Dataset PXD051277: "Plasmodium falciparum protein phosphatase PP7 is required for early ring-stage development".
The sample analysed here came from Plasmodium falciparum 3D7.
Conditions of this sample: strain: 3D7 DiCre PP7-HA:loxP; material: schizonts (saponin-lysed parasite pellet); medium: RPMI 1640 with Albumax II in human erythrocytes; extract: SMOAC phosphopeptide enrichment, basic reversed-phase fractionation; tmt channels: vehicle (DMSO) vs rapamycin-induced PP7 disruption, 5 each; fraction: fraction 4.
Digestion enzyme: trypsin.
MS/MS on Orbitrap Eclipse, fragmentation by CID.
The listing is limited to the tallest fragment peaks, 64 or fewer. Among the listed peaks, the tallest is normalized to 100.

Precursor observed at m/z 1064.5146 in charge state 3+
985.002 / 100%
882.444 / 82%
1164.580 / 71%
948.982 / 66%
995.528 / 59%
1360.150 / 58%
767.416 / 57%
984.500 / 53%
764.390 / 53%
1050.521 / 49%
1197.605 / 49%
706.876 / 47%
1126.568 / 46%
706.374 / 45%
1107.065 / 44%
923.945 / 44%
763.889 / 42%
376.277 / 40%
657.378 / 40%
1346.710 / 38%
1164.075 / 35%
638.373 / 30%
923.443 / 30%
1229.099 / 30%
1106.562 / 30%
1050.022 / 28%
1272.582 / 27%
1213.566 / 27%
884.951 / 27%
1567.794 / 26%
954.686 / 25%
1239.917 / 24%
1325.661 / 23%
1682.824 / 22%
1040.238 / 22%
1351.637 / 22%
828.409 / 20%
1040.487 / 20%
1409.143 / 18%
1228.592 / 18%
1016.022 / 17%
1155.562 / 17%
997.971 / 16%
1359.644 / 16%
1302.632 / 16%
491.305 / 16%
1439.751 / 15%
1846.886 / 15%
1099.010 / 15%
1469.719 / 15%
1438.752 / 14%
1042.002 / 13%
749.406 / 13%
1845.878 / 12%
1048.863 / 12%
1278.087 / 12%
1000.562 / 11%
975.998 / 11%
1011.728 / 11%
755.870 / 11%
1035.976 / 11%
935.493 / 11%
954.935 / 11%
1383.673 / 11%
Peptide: (+229.16)-VSRELGENLS(+79.97)DDELQAMIDEFDK(+229.16)
Probability correct: 98%
Mods: a TMT 6/10/11-plex tag on the N-terminus, phosphorylation on S10 and a TMT 6/10/11-plex tag on K23
Calculated monoisotopic mass: 3190.5147 Da
Matched intensity: 69%
Cleavages seen: 13 of 22
Neutral mass: 3190.522 Da
Peaks accounted for:
- y_1+, 376.28
- y_2+, 491.31
- y_3+, 638.37
- b_11-H3PO4++, 706.37
- b_11-H3PO4++ M+1, 706.88
- y_4-H2O+, 749.41
- b_12-H3PO4++, 763.89
- b_12-H3PO4++ M+1, 764.39
- y_4+, 767.42
- b_13-H3PO4++, 828.41
- y_5+, 882.44
- b_14-H3PO4++, 884.95
- b_15-H3PO4++, 948.98
- b_16-H3PO4++, 984.50
- b_16-H3PO4++ M+1, 985.00
- y_6+, 995.53
- b_15++, 997.97
- b_7+, 1000.56
- b_17-H3PO4++, 1050.02
- b_17-H3PO4++ M+1, 1050.52
- b_17++, 1099.01
- b_18-H3PO4++, 1106.56
- b_18-H3PO4++ M+1, 1107.07
- y_7+, 1126.57
- b_18++, 1155.56
- b_19-H3PO4++, 1164.08
- b_19-H3PO4++ M+1, 1164.58
- y_8+, 1197.61
- b_20-H3PO4++, 1228.59
- b_20-H3PO4++ M+1, 1229.10
- y_9+, 1325.66
- b_22-H3PO4++, 1359.64
- y_10+, 1438.75
- y_10+ M+1, 1439.75
- y_11+, 1567.79
- y_12+, 1682.82